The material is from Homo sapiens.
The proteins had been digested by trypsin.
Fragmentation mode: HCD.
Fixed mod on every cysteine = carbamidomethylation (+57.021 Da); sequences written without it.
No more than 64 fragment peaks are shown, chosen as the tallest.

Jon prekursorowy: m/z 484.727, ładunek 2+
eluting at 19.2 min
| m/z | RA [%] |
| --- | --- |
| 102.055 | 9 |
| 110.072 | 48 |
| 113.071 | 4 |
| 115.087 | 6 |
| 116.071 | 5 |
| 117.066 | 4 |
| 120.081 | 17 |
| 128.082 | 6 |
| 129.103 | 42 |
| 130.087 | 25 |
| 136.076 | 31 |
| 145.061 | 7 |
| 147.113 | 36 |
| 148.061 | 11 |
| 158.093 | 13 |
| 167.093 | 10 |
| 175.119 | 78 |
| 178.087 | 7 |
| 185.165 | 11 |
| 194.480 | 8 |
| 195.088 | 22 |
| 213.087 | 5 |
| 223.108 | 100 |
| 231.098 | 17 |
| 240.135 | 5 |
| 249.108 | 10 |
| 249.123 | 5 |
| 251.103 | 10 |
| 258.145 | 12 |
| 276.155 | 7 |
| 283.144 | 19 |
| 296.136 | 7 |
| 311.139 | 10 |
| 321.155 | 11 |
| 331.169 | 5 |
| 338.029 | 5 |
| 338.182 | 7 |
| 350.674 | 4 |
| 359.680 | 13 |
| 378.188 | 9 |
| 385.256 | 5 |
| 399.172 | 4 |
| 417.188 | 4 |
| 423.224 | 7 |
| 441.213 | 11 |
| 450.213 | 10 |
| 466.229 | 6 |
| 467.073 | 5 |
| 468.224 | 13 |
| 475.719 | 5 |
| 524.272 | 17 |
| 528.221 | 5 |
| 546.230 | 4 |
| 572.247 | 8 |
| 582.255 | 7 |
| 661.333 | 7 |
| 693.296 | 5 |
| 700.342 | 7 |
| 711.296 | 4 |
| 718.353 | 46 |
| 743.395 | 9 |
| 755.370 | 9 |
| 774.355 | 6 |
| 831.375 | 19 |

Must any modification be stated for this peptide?
Negative.

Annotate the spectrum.
mz,ion
147.113,y1 +K
276.155,y2 +E
423.224,y3 +F
524.272,y4 +T
661.333,y5 +H
331.169,y5++
718.353,y6 +G
359.680,y6++
441.213,y7++ +Y
251.103,b2 +SY
546.230,b5 +GHT
693.296,b6 +F
129.103,y1-H2O
130.087,y1-NH3
258.145,y2-H2O
700.342,y6-H2O
350.674,y6-H2O++
528.221,b5-H2O
223.108,a2
475.719,parent-H2O++
167.093,int. GH-CO
195.088,int. GH
249.123,int. TF
296.136,int. GHT
102.055,immonium E
110.072,immonium H
120.081,immonium F
136.076,immonium Y

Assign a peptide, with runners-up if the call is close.
SYGHTFEK
ID confidence: high, 99%
Other contenders: none in contention

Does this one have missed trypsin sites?
No site was missed.

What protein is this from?
Brefeldin A-inhibited guanine nucleotide-exchange protein 2 (ARFGEF2, Q9Y6D5), residues 1361 to 1368.